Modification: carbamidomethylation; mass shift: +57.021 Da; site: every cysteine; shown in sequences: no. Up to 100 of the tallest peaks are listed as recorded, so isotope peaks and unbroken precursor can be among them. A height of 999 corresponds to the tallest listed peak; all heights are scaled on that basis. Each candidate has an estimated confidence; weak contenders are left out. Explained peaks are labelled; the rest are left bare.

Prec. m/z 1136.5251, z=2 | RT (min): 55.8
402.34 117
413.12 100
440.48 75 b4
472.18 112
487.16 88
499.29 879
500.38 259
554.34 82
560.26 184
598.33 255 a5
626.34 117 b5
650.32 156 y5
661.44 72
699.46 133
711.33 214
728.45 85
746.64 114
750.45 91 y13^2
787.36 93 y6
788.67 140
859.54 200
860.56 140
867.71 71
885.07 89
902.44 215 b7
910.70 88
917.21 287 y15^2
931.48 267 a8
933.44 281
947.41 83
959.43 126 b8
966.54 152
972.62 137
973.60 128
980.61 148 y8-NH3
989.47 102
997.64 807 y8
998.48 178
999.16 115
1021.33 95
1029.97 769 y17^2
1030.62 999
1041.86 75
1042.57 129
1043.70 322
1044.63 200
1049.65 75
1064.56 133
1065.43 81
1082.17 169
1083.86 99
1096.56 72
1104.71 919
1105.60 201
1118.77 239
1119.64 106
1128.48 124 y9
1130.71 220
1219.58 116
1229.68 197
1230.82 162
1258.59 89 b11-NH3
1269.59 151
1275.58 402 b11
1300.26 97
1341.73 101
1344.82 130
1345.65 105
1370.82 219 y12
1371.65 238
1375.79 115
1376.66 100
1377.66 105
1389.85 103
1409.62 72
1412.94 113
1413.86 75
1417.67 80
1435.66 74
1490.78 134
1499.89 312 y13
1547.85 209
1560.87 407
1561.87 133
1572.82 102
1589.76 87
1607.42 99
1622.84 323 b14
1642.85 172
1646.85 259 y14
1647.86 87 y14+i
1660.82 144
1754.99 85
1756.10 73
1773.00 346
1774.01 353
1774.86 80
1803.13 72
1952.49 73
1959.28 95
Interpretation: NVPEWFEGGQMPLHMQM[+15.9949]PK (confidence 65%); NVPEWFEGGQMPLHM[+15.9949]QMPK (confidence 30%)
From protein: Large ribosomal subunit protein uL15 (rplO, U1GDN6)
Residues: 44-62
Precursor neutral mass: 2271.036 Da

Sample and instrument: The material is from Cutibacterium granulosum DSM 20700. The digesting enzyme was trypsin. How were the spectra acquired? On Orbitrap Fusion Lumos, using CID. Fragments were measured at unit resolution, so match them within 0.5 m/z.